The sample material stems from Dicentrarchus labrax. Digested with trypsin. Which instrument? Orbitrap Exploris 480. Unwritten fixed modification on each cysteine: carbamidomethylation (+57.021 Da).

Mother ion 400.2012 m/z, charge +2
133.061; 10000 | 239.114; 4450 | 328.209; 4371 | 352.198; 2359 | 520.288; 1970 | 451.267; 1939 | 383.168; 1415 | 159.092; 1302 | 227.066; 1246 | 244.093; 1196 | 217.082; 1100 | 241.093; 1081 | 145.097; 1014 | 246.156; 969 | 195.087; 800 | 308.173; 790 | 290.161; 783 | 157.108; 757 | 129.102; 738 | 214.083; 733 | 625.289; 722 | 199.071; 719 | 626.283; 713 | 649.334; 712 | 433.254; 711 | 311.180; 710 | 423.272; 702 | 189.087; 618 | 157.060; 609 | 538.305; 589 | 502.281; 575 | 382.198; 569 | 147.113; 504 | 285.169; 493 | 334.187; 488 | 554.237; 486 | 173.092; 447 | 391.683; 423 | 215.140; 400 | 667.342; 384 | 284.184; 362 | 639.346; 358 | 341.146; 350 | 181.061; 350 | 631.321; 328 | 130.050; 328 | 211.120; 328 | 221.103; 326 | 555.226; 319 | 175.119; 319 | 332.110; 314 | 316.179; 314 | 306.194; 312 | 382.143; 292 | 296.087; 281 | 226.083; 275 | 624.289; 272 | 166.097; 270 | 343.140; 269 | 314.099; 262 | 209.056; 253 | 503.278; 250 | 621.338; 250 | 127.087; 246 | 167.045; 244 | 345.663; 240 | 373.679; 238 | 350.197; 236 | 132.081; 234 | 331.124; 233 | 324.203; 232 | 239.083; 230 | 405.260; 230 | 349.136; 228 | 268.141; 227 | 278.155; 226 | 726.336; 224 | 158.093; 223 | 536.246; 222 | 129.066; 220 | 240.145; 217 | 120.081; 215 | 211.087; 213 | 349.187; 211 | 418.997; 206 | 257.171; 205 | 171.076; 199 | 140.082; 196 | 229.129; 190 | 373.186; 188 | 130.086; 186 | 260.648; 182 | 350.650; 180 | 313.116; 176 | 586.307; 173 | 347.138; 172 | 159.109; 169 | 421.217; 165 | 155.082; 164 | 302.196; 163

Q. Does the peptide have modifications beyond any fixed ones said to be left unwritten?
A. No.

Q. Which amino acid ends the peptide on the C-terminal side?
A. Asparagine, symbol N.

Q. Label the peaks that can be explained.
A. y1 = 133.061, int. SE-CO = 189.087, int. SE-H2O = 199.071, a2 = 211.120, int. TI = 215.140, int. SE = 217.082, b2-H2O = 221.103, b2 = 239.114, y2-H2O = 244.093, b5-H2O^2 = 260.648, a3 = 324.203, y3-H2O = 331.124, y3-NH3 = 332.110, b3-H2O = 334.187, y3 = 349.136, b3 = 352.198, prec-NH3^2 = 391.683, a4 = 423.272, b4-H2O = 433.254, b4 = 451.267, b5-H2O = 520.288, a6 = 639.346, b6-H2O = 649.334, b6 = 667.342

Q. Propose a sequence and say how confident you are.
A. HTIVSEN
Certainty: fairly high, 95%

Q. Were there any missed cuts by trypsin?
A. No missed cleavages.